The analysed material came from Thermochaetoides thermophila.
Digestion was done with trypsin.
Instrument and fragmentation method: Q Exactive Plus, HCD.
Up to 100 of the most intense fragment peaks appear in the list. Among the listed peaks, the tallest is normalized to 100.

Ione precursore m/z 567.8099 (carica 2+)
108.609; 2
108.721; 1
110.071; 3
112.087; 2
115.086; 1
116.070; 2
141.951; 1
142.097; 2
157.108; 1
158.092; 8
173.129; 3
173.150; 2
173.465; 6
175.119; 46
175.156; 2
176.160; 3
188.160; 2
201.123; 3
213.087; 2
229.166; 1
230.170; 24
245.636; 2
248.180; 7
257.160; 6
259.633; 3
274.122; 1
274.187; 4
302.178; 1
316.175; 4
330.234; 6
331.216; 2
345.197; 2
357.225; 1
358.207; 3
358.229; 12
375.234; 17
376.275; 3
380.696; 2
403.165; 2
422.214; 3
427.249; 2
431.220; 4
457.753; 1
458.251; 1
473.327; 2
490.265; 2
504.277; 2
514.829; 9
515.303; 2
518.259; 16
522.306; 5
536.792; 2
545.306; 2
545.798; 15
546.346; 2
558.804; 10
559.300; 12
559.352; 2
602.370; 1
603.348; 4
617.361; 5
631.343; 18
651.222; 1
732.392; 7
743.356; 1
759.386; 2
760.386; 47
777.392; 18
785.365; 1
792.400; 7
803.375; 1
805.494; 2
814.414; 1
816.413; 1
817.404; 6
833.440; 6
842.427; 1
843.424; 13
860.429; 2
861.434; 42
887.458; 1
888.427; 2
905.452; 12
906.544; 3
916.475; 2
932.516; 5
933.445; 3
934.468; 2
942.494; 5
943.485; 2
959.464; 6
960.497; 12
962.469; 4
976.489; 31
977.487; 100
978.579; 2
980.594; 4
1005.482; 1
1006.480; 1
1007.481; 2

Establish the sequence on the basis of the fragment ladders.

The precursor m/z of 567.8099 at charge 2+ translates to a neutral mass of 1133.605 Da.

The y-ion series, read from the C-terminus, with a start of 19.018 (water plus a proton):
y1 175.119: +156.101 = R
y2 274.187: +99.068 = V
y3 375.234: +101.047 = T
y4 504.277: +129.043 = E
y5 617.361: +113.084 = L/I
y6 777.392: +160.031 = C(+57.02)
The whole peptide (MH+) lies 357.22 above the last y ion, matching Q with the terminal +229.16

b series, N-terminal end first, starting from the mass of a proton (1.007):
b1 358.229: +357.222 = Q with the terminal +229.16
b2 518.259: +160.030 = C(+57.02)
b3 631.343: +113.084 = L/I
b4 760.386: +129.043 = E
b5 861.434: +101.048 = T
b6 960.497: +99.063 = V
What remains between the final b ion and the whole peptide (MH+, less water)? 156.10 = R

Sequence matched: (tmt)-QC(cam)LETVR (theoretical mass 1133.607 Da). The masses do not tell L from I, so that choice is not read from the ladders.

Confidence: near certain, 99%
Identified fragments:
112.087,R-NH3 immonium
157.108,y1-H2O
158.092,y1-NH3
173.129,internal TV-CO
175.119,y1
201.123,internal TV
230.170,tag ion
257.160,y2-NH3
274.122,internal C(cam)L
274.187,y2
330.234,a1
357.225,y3-H2O
358.207,y3-NH3
358.229,b1
375.234,y3
403.165,internal C(cam)LE
490.265,a2
504.277,y4
518.259,b2
558.804,p-H2O 2+
559.300,p-NH3 2+
603.348,a3
617.361,y5
631.343,b3
732.392,a4
743.356,b4-NH3
759.386,y6-H2O
760.386,b4
777.392,y6
833.440,a5
843.424,b5-H2O
861.434,b5
942.494,b6-H2O
960.497,b6